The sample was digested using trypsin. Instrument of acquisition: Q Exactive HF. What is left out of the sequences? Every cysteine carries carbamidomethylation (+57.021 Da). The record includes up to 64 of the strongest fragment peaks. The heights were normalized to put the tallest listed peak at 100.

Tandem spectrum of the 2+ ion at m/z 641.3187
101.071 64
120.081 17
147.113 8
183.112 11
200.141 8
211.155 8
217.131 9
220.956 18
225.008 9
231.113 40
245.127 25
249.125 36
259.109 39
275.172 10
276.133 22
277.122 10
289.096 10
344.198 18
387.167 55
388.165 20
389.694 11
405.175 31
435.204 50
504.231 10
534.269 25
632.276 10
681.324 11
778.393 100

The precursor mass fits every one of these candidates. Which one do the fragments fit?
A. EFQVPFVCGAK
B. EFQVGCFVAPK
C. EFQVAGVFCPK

The peptide is EFQVPFVCGAK (A).

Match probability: 99%
What each peak is:
101.071: imm. Q
120.081: imm. F
147.113: y(1)
200.141: y(2)-H2O
245.127: internal PF
249.125: a(2)
259.109: b(2)-H2O
275.172: y(3)
276.133: internal FQ
277.122: b(2)
289.096: internal CGA
344.198: internal VPF
387.167: b(3)-H2O
388.165: internal VCGA
389.694: y(7)++
405.175: b(3)
435.204: y(4)
504.231: internal PFVC
534.269: y(5)
778.393: y(7)